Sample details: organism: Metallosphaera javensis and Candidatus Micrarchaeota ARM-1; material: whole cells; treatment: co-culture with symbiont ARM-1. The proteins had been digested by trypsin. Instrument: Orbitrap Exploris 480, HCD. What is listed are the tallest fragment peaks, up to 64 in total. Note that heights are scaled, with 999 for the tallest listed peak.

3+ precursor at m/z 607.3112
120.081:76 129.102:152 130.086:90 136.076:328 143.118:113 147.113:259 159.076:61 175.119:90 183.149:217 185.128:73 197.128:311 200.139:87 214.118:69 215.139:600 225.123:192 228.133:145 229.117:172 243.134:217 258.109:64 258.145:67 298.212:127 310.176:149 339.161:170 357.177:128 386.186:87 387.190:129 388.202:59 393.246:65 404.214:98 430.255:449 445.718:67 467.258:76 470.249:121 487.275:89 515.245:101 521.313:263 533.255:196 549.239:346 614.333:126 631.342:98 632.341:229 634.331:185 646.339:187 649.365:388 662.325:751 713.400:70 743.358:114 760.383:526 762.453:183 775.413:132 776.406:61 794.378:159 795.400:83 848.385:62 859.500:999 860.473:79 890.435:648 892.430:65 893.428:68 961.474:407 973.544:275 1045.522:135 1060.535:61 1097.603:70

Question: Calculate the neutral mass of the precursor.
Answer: 1818.912 Da, i.e. (m/z − 1.00728) × 3.

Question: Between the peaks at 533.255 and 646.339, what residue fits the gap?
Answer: The peaks are 113.084 apart, matching leucine or isoleucine (L/I) with residue mass 113.084.

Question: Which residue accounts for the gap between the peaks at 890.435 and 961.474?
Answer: Taking the difference yields 71.039, in agreement with alanine (A), residue mass 71.037.

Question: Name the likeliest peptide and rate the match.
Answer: NRDYILDAVNLEQEK [near certain]

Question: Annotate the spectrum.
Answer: 129.102 [y1-H2O]; 130.086 [y1-NH3]; 136.076 [immonium Y]; 147.113 [y1]; 258.145 [y2-H2O]; 357.177 [internal NLE]; 386.186 [b3]; 387.190 [y3-NH3]; 388.202 [b6^2+]; 404.214 [y3]; 445.718 [b7^2+]; 515.245 [y4-H2O]; 533.255 [y4]; 549.239 [b4]; 634.331 [a5]; 646.339 [y5]; 662.325 [b5]; 743.358 [y6-NH3]; 760.383 [y6]; 775.413 [b6]; 890.435 [b7]; 961.474 [b8]; 1045.522 [y9]; 1060.535 [b9]